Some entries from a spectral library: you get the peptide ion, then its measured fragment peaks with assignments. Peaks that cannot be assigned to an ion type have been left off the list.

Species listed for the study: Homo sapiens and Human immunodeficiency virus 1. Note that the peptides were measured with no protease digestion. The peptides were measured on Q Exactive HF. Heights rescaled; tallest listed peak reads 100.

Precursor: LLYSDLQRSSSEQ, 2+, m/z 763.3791
[130.05, 26] <y1-17>,
[136.08, 100] <imm(Y)>,
[147.08, 85] <y1>,
[199.18, 83] <a2>,
[223.11, 8] <int. YS-28>,
[227.17, 93] <b2>,
[251.10, 12] <int. YS>,
[258.11, 22] <y2-18>,
[276.12, 9] <y2>,
[366.13, 9] <int. YSD>,
[390.24, 9] <b3>,
[650.29, 9] <y11^2>,
[693.31, 38] <y6>,
[821.37, 50] <y7>,
[934.46, 33] <y8>,
[989.54, 23] <b8>,
[1049.48, 36] <y9>,
[1076.57, 9] <b9>,
[1136.51, 81] <y10>,
[1163.60, 18] <b10>,
[1250.64, 9] <b11>,
[1299.58, 93] <y11>,
[1379.68, 40] <b12>
Est. probability: 0.99

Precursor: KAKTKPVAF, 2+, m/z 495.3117
[70.07, 37] <imm(P)>,
[72.08, 13] <imm(V)>,
[74.06, 5] <imm(T)>,
[84.08, 100] <imm(K-17)>,
[120.08, 8] <imm(F)>,
[166.09, 9] <y1>,
[200.14, 8] <b2>,
[237.12, 9] <y2>,
[753.50, 12] <b7>,
[790.48, 5] <y7>,
[807.51, 15] <b8-17>,
[824.53, 24] <b8>,
[861.52, 8] <y8>,
[989.61, 70] <p>
Est. probability: 0.99

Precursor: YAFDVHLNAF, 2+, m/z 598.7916
[86.10, 62] <imm(L/I)>,
[110.07, 37] <imm(H)>,
[120.08, 64] <imm(F)>,
[136.08, 100] <imm(Y)>,
[166.09, 28] <y1>,
[207.11, 67] <a2>,
[235.11, 30] <b2>,
[237.12, 12] <y2>,
[251.15, 5] <int. HL>,
[499.23, 7] <int. FDVH>,
[601.31, 6] <y5>,
[700.37, 5] <y6>,
[797.39, 10] <y7-18>,
[815.40, 5] <y7>,
[962.47, 13] <y8>
Est. probability: 0.99

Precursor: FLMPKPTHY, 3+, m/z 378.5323
[84.08, 5] <imm(K-17)>,
[86.10, 26] <imm(L/I)>,
[110.07, 8] <imm(H)>,
[120.08, 100] <imm(F)>,
[136.08, 9] <imm(Y)>,
[182.08, 5] <y1>,
[217.14, 15] <int. LM-28>,
[226.15, 13] <int. PK>,
[233.16, 23] <a2>,
[245.13, 3] <int. LM>,
[261.16, 8] <b2>,
[319.14, 9] <y2>,
[336.17, 3] <int. PTH>,
[420.19, 2] <y3>,
[499.23, 3] <y4-18>,
[517.24, 28] <y4>,
[561.31, 7] <int. PKPTH>,
[645.34, 7] <y5>,
[724.38, 2] <y6-18>,
[742.39, 41] <y6>,
[873.43, 9] <y7>
Est. probability: 0.99

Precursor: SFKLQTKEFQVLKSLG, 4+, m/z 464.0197
[173.13, 23] <int. SL-28>,
[201.12, 14] <int. SL>,
[207.11, 100] <a2>,
[230.15, 8] <int. TK>,
[235.11, 18] <b2>,
[242.19, 36] <int. KL>,
[276.17, 11] <int. FK>,
[329.22, 16] <int. LKS>,
[363.20, 8] <b3>,
[404.25, 61] <y4>,
[428.29, 8] <int. VLKS>,
[442.30, 7] <int. LKSL>,
[458.28, 8] <b4-18>,
[476.29, 18] <b4>,
[517.33, 90] <y5>,
[604.34, 14] <b5>,
[616.40, 29] <y6>,
[705.39, 9] <b6>,
[962.53, 11] <b8>,
[1003.55, 12] <y9-17>,
[1081.60, 18] <a9>,
[1109.59, 15] <b9>,
[1237.66, 12] <b10>,
[1473.83, 9] <y13-17>,
[1601.93, 12] <y14-17>,
[1618.95, 15] <y14>,
[1646.93, 7] <b14-18>,
[1748.99, 10] <y15-17>
Est. probability: 0.99

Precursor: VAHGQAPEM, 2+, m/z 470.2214
[70.07, 100] <imm(P)>,
[72.08, 21] <imm(V)>,
[84.04, 8] <imm(E-18)>,
[104.05, 38] <imm(M)>,
[110.07, 43] <imm(H)>,
[150.06, 89] <y1>,
[199.11, 16] <int. PE-28>,
[227.10, 49] <int. PE>,
[261.09, 19] <y2-18>,
[308.17, 11] <b3>,
[358.14, 18] <y3-18>,
[376.15, 29] <y3>,
[394.18, 11] <int. AHGQ>,
[493.25, 19] <b5>,
[536.29, 19] <a6>,
[547.26, 7] <b6-17>,
[564.29, 77] <b6>,
[633.35, 10] <a7>,
[644.31, 14] <b7-17>,
[661.34, 28] <b7>,
[790.38, 12] <b8>
Est. probability: 0.99